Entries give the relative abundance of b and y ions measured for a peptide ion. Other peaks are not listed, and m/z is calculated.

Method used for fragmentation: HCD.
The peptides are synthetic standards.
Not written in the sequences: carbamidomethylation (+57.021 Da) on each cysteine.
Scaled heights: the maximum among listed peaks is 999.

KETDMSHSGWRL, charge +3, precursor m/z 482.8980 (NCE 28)
132.1019	29	y1
258.1448	29	b2
378.2010	285	y6^2+
415.1791	257	b7^2+
421.7170	114	y7^2+
458.6951	114	b8^2+
474.2195	143	b4
474.2823	29	y3
487.2373	314	y8^2+
531.3038	342	y4
544.7507	114	y9^2+
595.2746	799	y10^2+
605.2599	29	b5
618.3358	913	y5
659.7959	999	y11^2+
692.2920	171	b6
755.3947	143	y6
842.4268	86	y7

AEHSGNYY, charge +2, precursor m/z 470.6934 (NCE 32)
182.0812	999	y1
201.0870	30	b2
338.1459	310	b3
345.1445	150	y2
425.1779	150	b4
482.1994	120	b5
596.2423	799	b6

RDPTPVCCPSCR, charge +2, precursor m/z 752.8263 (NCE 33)
175.1190	220	y1
272.1353	999	b2
470.2358	110	b4
519.2344	60	y4
617.2623	40	y10^2+
666.3569	80	b6
679.2650	40	y5
826.3876	40	b7
986.4183	90	b8
1035.4169	200	y8
1233.5173	929	y10
1330.5337	50	b11
1348.5443	100	y11

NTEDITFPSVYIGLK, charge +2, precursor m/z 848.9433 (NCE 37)
147.1128	160	y1
216.0979	759	b2
260.1969	70	y2
317.2183	440	y3
345.1405	100	b3
430.3024	460	y4
460.1674	519	b4
573.2515	50	b5
593.3657	519	y5
692.4341	120	y6
779.4662	100	y7
876.5189	999	y8
1023.5873	300	y9
1124.6350	360	y10
1237.7191	60	y11
1352.7460	50	y12
1481.7886	20	y13